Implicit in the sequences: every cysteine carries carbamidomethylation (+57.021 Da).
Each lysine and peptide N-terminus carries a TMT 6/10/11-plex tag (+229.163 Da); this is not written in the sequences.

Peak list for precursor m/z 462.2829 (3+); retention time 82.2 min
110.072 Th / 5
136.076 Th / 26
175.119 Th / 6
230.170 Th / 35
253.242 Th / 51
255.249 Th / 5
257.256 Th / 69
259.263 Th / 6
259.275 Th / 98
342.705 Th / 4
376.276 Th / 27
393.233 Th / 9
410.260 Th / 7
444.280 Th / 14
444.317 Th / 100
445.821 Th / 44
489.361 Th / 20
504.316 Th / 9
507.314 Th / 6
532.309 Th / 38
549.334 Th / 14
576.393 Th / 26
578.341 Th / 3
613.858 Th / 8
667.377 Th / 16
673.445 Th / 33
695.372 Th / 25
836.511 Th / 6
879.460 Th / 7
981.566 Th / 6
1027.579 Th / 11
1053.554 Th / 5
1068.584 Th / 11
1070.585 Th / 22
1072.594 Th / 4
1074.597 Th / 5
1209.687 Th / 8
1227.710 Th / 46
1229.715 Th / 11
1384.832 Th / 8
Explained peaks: y1 at 376.28; y2 at 489.36; y3 at 576.39; y4 at 673.45; y5 at 836.51; b1 at 393.23; b2 at 549.33; b2-NH3 at 532.31; b3-NH3 at 695.37; b5-NH3 at 879.46; prec at 1384.83; Y immonium at 136.08; tag ion at 230.17
Putative peptide: YRYPSLK
Probability correct: 99%
Lower-ranked matches: none
Theoretical neutral mass: 1383.8280 Da; Error: -0.8 ppm; Share of listed intensity explained: 32%; Measured neutral mass: 1383.827 Da; Order not shown by the fragments: none

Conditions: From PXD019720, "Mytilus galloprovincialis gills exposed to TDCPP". This one is from Mytilus galloprovincialis. The sample: run type: fraction series; material: gills; mixed conditions: control, solvent control (acetone) and TDCPP 10 µg/L at 7 and 28 days; extract: high pH reversed-phase peptide fraction; fraction: fraction 7. Digestion protease: trypsin. Spectra were acquired on LTQ Orbitrap Elite.